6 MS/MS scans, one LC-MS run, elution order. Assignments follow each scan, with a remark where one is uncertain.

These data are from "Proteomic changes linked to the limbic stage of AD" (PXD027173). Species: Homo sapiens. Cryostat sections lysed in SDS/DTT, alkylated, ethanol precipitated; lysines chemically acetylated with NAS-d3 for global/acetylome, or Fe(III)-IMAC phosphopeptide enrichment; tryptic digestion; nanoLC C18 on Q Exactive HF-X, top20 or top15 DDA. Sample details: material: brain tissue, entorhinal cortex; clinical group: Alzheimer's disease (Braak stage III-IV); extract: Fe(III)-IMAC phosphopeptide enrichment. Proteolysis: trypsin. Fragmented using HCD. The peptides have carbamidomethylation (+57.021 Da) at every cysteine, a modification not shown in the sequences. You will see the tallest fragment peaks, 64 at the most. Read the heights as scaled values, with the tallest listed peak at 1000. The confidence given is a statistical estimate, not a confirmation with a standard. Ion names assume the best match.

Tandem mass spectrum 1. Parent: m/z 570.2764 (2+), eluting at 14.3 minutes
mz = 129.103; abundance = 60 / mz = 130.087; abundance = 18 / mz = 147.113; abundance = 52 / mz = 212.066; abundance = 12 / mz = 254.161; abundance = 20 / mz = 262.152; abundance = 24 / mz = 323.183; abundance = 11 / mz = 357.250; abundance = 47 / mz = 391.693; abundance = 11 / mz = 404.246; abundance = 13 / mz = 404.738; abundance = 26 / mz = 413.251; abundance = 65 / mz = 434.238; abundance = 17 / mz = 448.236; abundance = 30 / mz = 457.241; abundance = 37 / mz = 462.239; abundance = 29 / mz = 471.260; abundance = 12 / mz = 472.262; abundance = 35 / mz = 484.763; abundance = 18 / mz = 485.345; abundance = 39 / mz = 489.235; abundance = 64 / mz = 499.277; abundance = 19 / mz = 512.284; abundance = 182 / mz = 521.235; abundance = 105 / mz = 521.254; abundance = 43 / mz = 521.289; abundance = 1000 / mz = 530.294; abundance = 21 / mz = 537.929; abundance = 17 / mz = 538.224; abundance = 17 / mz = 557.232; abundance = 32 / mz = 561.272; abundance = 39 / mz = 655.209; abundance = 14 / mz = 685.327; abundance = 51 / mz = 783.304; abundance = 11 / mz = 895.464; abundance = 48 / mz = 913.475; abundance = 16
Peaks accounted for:
- 129.103: y1-H2O+
- 130.087: y1-NH3+
- 147.113: y1+
- 357.250: y3+
- 391.693: b7-H3PO4++
- 413.251: y7-H3PO4++
- 448.236: b8-H3PO4++
- 462.239: y7++
- 485.345: y4+
- 521.289: prec-H3PO4++
- 557.232: b5-H3PO4+
- 561.272: prec-H2O++
- 655.209: b5+
- 685.327: b6-H3PO4+
- 783.304: b6+
- 895.464: b8-H3PO4+
Suggested sequence: TDS(+79.97)RDKPLK - 0.98
Formula: C44H79N14O19P | Mass error: -0.1 ppm

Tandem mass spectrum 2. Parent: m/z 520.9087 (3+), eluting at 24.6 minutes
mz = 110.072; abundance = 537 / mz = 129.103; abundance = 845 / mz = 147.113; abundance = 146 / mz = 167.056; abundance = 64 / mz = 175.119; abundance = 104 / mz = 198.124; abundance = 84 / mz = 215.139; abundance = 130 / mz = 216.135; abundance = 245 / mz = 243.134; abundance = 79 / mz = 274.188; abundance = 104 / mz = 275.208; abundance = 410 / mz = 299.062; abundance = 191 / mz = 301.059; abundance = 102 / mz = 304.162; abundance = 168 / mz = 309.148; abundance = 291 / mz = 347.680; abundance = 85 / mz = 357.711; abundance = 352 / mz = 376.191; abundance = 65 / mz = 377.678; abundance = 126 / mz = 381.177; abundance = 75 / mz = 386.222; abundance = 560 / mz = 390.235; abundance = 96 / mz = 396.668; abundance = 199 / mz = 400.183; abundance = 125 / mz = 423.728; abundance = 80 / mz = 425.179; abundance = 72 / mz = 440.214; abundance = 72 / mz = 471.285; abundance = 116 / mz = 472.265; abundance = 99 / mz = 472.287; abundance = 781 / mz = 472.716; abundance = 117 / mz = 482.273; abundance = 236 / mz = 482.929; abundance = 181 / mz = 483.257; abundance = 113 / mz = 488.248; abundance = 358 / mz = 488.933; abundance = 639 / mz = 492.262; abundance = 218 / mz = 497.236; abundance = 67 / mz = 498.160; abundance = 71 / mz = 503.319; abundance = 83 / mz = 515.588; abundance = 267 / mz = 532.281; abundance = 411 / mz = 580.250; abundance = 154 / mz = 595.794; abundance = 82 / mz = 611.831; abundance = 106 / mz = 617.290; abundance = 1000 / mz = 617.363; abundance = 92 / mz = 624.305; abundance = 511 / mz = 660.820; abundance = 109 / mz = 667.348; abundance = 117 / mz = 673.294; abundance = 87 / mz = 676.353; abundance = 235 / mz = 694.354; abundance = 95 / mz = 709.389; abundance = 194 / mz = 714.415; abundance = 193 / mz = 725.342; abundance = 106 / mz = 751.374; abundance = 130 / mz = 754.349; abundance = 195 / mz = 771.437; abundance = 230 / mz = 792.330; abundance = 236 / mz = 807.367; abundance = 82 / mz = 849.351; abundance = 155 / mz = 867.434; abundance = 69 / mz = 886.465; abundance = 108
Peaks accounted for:
- 110.072: immonium H
- 175.119: y1+
- 198.124: b2-H2O+
- 216.135: b2+
- 304.162: y2+
- 309.148: y5++
- 377.678: y6++
- 400.183: b4-H3PO4+
- 423.728: b8-H3PO4++
- 472.716: b8++
- 488.248: prec-H3PO4+++
- 497.236: b5-H3PO4+
- 498.160: b4+
- 532.281: y9++
- 617.290: y5+
- 624.305: y11-H3PO4++
- 673.294: y11++
- 709.389: b7-H3PO4+
- 754.349: y6+
- 807.367: b7+
- 867.434: y7+
Suggested sequence: SKS(+79.97)DPVLHPSEER - 0.99
Formula: C62H102N19O26P | Mass error: +3.9 ppm

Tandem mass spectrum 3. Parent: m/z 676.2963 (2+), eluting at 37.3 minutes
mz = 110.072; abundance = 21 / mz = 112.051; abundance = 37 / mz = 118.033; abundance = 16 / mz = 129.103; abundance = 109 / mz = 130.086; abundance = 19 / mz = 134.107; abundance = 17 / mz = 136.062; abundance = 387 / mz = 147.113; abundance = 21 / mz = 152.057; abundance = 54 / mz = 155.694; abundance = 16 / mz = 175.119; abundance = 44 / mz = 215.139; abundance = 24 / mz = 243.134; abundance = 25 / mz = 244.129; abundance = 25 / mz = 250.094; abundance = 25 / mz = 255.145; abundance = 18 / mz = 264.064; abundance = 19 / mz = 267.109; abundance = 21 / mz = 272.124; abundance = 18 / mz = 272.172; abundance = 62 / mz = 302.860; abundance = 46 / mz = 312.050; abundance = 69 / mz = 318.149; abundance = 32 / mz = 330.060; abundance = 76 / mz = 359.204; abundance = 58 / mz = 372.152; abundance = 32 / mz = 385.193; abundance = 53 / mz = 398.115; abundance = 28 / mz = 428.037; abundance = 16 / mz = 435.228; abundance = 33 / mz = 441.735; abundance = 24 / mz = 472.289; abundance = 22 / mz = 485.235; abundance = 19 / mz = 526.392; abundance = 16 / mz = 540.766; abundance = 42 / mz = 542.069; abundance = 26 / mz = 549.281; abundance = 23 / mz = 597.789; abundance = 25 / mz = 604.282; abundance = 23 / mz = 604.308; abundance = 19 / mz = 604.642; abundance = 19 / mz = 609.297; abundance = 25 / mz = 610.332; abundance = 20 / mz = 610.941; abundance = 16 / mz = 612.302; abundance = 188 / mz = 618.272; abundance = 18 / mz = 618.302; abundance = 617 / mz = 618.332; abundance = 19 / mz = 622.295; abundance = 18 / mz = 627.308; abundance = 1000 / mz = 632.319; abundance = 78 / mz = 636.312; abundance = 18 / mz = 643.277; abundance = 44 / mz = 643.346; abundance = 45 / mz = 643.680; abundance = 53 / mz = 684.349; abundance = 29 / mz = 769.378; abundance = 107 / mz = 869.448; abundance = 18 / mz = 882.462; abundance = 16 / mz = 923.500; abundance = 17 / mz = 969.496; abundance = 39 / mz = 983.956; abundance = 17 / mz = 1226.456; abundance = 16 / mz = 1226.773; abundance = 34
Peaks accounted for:
- 110.072: immonium H
- 175.119: y1+
- 255.145: y2-NH3+
- 272.172: y2+
- 359.204: y3+
- 372.152: b4-H3PO4+
- 385.193: y6++
- 441.735: y7++
- 472.289: y4+
- 485.235: b5-H3PO4+
- 540.766: y9-NH3++
- 549.281: y9++
- 622.295: b6-H3PO4+
- 627.308: prec-H3PO4++
- 632.319: y5+
- 769.378: y6+
- 882.462: y7+
- 969.496: y8+
Suggested sequence: S(+79.97)SQSLHCLSPR - 0.85 / SS(+79.97)QSLHCLSPR - 0.15
The doubt is over which residue is modified.
Formula: C51H87N18O21PS | Mass error: +2.1 ppm

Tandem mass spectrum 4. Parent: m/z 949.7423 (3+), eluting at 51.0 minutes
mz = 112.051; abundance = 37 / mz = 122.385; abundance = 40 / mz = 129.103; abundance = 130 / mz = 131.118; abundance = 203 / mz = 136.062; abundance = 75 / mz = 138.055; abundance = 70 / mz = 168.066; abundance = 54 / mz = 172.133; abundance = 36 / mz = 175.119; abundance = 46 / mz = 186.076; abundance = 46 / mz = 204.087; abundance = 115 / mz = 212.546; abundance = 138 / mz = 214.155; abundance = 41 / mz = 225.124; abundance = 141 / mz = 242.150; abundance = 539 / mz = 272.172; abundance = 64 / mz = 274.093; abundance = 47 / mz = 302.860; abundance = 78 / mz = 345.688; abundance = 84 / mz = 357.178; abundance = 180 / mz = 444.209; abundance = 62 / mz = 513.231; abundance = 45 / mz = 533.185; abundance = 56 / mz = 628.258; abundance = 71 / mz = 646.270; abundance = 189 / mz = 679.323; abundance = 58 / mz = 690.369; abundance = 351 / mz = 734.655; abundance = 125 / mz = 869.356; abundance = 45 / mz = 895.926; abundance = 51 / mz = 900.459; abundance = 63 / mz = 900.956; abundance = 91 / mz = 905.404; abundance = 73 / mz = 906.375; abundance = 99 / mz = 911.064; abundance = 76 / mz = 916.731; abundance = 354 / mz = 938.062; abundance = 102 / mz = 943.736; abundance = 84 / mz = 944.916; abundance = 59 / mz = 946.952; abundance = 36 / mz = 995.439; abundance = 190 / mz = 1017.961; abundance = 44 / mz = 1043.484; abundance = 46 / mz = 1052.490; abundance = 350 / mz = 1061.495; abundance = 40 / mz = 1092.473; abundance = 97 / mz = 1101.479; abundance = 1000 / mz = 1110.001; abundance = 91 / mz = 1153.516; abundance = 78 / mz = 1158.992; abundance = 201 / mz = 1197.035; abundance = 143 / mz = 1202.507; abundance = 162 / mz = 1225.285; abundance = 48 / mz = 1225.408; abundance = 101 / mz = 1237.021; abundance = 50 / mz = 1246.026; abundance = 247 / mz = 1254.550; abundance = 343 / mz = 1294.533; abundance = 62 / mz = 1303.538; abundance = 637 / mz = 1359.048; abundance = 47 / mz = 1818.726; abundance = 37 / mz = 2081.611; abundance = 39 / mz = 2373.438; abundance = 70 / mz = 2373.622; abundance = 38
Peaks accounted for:
- 175.119: y1+
- 214.155: a2+
- 225.124: b2-NH3+
- 242.150: b2+
- 272.172: y2+
- 345.688: y6++
- 357.178: b3+
- 444.209: b4+
- 513.231: b5-H2O+
- 628.258: b6-H2O+
- 646.270: b6+
- 679.323: y12++
- 690.369: y6+
- 869.356: y24+++
- 895.926: y17-H3PO4++
- 943.736: prec-H2O+++
- 944.916: y17++
- 995.439: y18++
- 1052.490: y20-H3PO4++
- 1092.473: y20-H2O++
- 1101.479: y20++
- 1110.001: y21-H3PO4++
- 1153.516: y22-H3PO4++
- 1158.992: y21++
- 1197.035: y23-H3PO4++
- 1202.507: y22++
- 1237.021: y23-H2O++
- 1246.026: y23++
- 1254.550: y24-H3PO4++
- 1294.533: y24-H2O++
- 1303.538: y24++
- 1359.048: y25-NH3++
Suggested sequence: LQDSSDPDTGSEEEGSSRLS(+79.97)PPHSPR - 0.70 / LQDSSDPDTGSEEEGSS(+79.97)RLSPPHSPR - 0.10 / LQDSSDPDTGSEEEGS(+79.97)SRLSPPHSPR - 0.10
The doubt is over which residue is modified.

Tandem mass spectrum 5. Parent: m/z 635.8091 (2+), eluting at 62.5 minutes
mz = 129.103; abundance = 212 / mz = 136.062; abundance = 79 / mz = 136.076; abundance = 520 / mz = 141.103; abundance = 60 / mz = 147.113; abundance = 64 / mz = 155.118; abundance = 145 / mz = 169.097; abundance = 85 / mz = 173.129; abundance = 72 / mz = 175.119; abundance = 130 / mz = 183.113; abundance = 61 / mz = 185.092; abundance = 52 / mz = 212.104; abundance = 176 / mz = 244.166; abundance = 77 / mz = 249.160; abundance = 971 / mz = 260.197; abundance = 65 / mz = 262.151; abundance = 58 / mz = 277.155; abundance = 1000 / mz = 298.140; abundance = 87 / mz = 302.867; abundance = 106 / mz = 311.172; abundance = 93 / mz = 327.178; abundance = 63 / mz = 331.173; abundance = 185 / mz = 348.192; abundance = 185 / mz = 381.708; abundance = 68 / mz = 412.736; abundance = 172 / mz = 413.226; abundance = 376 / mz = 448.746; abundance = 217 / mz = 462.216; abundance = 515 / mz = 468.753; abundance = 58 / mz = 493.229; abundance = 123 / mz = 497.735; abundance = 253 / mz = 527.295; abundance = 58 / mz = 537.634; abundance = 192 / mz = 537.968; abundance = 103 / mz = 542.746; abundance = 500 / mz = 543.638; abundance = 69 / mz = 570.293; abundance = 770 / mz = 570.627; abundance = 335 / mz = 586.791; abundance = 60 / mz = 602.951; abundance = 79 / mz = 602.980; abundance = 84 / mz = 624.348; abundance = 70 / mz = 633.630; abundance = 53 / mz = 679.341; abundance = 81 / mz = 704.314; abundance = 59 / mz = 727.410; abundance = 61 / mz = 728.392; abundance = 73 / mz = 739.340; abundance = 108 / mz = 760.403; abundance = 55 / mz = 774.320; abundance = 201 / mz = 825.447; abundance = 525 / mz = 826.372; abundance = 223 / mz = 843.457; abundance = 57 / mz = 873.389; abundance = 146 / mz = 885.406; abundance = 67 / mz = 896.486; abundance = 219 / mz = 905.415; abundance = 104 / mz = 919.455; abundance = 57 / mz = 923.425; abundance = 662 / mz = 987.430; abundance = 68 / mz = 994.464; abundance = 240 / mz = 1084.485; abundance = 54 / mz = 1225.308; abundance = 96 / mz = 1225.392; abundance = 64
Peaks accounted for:
- 129.103: y1-H2O+
- 136.076: immonium Y
- 141.103: internal AP-CO
- 147.113: y1+
- 169.097: internal AP
- 185.092: internal PS
- 249.160: a2+
- 260.197: y2+
- 277.155: b2+
- 348.192: b3+
- 413.226: y9-H3PO4++
- 448.746: y10-H3PO4++
- 462.216: y9++
- 497.735: y10++
- 728.392: y8-H3PO4+
- 739.340: y7+
- 825.447: y9-H3PO4+
- 826.372: y8+
- 896.486: y10-H3PO4+
- 905.415: y9-H2O+
- 923.425: y9+
- 994.464: y10+
Suggested sequence: YLAPSGPS(+79.97)GTLK - 0.65 / YLAPSGPSGT(+79.97)LK - 0.30
The doubt is over which residue is modified.

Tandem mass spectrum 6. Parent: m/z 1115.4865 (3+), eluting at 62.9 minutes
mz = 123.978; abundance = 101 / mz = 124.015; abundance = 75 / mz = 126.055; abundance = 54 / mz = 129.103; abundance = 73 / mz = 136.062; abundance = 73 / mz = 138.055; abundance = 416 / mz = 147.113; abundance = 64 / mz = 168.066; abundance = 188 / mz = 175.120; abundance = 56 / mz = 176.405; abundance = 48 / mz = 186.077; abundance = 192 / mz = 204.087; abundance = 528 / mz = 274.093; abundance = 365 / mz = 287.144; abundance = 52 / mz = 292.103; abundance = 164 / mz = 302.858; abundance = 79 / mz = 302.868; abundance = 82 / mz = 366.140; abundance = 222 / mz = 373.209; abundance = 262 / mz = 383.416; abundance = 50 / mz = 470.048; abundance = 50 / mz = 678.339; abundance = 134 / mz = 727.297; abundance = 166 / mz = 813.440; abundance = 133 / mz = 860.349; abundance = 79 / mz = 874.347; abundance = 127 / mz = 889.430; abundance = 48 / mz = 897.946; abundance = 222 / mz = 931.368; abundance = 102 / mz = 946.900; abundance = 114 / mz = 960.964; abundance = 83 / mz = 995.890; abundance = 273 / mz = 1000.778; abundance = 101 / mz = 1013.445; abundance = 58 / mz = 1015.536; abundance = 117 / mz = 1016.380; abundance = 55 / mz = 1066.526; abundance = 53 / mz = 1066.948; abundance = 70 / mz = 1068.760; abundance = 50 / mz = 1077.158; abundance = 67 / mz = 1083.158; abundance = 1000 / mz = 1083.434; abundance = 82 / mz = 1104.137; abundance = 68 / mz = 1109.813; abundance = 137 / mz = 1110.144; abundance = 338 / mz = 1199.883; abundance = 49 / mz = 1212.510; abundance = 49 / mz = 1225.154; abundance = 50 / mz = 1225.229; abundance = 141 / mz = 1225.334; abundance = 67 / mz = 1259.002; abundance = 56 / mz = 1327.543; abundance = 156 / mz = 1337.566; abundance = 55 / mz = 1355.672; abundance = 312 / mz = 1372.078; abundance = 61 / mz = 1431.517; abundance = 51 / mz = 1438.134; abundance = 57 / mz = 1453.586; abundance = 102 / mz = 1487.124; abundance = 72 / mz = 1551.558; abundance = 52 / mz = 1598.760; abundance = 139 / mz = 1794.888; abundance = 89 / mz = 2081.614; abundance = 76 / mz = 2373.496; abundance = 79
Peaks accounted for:
- 129.103: y1-H2O+
- 147.113: y1+
- 373.209: y3+
- 678.339: y12++
- 813.440: y7+
- 889.430: y16-NH3++
- 897.946: y16++
- 960.964: y18-H2O++
- 1015.536: y9+
- 1109.813: prec-NH3+++
- 1110.144: prec-NH3+++ isotope
- 1355.672: y12+
- 1598.760: y14+
- 1794.888: y16+
Suggested sequence: T(+79.97)EDERVTNHEDGSPVNEPNETTPLTEPEK - 0.75 / TEDERVTNHEDGS(+79.97)PVNEPNETTPLTEPEK - 0.10
The doubt is over which residue is modified.